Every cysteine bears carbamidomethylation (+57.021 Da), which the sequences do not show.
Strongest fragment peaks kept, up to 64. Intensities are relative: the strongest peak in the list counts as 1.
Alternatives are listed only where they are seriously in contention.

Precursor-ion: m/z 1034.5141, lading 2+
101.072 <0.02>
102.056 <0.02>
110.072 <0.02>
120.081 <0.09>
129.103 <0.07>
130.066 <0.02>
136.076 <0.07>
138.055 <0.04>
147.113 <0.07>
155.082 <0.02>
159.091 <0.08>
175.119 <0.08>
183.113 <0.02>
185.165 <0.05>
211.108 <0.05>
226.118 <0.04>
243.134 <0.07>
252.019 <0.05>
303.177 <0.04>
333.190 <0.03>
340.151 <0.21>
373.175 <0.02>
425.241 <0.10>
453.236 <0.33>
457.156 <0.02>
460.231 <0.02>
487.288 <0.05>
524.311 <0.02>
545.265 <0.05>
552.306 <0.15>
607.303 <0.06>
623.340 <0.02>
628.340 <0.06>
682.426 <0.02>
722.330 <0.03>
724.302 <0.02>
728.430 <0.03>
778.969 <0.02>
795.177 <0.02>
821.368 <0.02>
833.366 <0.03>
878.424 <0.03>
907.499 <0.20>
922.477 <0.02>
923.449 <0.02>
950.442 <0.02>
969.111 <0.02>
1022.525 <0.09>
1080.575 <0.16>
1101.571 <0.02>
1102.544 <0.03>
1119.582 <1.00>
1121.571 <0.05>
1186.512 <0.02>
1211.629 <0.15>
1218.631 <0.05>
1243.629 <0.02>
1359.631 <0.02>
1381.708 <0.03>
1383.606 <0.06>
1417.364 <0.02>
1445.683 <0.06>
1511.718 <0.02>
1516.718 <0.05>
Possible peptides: {"(-17.03)-QVELVASDYPDADLTHALK": 0.99}
Modified residues: cyclisation to pyroglutamate on the N-terminus
Mass error: -1.2 ppm
Bonds covered: 9 of 18
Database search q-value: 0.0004
Source protein: Signal recognition particle subunit SRP72 (Tb10.61.0850, Q387W1)
Residues: 351-369
Taxon: Trypanosoma brucei
Precursor neutral mass: 2067.014 Da
Residues the ladder does not order: Q1-V2, S7-D8, P10-D13, L14-L18
Annotation:
101.072 <0.02> imm. Q
102.056 <0.02> imm. E
110.072 <0.02> imm. H
120.081 <0.09> unknown
129.103 <0.07> y1-18
130.066 <0.02> unknown
136.076 <0.07> imm. Y
138.055 <0.04> unknown
147.113 <0.07> y1
155.082 <0.02> unknown
159.091 <0.08> unknown
175.119 <0.08> unknown
183.113 <0.02> a2
185.165 <0.05> unknown
211.108 <0.05> b2
226.118 <0.04> unknown
243.134 <0.07> unknown
252.019 <0.05> unknown
303.177 <0.04> unknown
333.190 <0.03> unknown
340.151 <0.21> b3
373.175 <0.02> int. VASD
425.241 <0.10> a4
453.236 <0.33> b4
457.156 <0.02> unknown
460.231 <0.02> unknown
487.288 <0.05> unknown
524.311 <0.02> a5
545.265 <0.05> unknown
552.306 <0.15> b5
607.303 <0.06> unknown
623.340 <0.02> b6
628.340 <0.06> unknown
682.426 <0.02> y6
722.330 <0.03> unknown
724.302 <0.02> unknown
728.430 <0.03> unknown
778.969 <0.02> unknown
795.177 <0.02> unknown
821.368 <0.02> unknown
833.366 <0.03> unknown
878.424 <0.03> unknown
907.499 <0.20> unknown
922.477 <0.02> unknown
923.449 <0.02> unknown
950.442 <0.02> unknown
969.111 <0.02> unknown
1022.525 <0.09> unknown
1080.575 <0.16> y10
1101.571 <0.02> unknown
1102.544 <0.03> unknown
1119.582 <1.00> unknown
1121.571 <0.05> unknown
1186.512 <0.02> unknown
1211.629 <0.15> unknown
1218.631 <0.05> unknown
1243.629 <0.02> y11
1359.631 <0.02> unknown
1381.708 <0.03> unknown
1383.606 <0.06> unknown
1417.364 <0.02> unknown
1445.683 <0.06> y13
1511.718 <0.02> unknown
1516.718 <0.05> y14

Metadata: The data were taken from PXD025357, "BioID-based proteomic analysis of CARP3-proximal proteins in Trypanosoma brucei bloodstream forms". The sample was taken from Trypanosoma brucei. Sample details: material: cells; time: bloodstream form. Protease: trypsin. The measurements were made on Q Exactive. Fragments with a clear isotope pattern were recalculated as singly charged ions.